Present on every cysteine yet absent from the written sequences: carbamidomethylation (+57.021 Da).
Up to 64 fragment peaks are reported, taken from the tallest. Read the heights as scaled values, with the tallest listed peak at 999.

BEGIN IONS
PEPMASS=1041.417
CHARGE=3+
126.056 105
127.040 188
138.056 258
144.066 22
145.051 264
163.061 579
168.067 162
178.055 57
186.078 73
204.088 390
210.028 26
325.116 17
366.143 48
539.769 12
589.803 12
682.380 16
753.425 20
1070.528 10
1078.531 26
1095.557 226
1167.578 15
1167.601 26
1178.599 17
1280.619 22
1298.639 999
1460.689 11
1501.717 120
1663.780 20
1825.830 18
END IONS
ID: MPN[Glycan:HexNAc2Hex10]ASFSTLK
Certainty: probable
Calculated monoisotopic mass: 3121.2300 Da; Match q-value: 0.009
Annotated peaks: 1298.639 is Y1, 204.088 is HexNAc oxonium, 138.056 is HexNAc fragment oxonium, 1095.557 is Y0, 168.067 is HexNAc-2H2O oxonium, 1501.717 is Y2, 186.078 is HexNAc-H2O oxonium, 366.143 is HexHexNAc oxonium, 144.066 is HexNAc fragment oxonium, 1663.780 is Y3, 753.425 is y7, 1825.830 is Y4, 682.380 is y6

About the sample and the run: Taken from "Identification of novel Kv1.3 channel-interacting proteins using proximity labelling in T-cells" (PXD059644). The biological source of the sample is Homo sapiens. Sample details: strain: Jurkat clone E6-1; material: cells; medium: RPMI-1640 with 10% FBS. The sample was digested using trypsin. Acquisition instrument: Q Exactive. Fragments with a clear isotope pattern were recalculated as singly charged ions.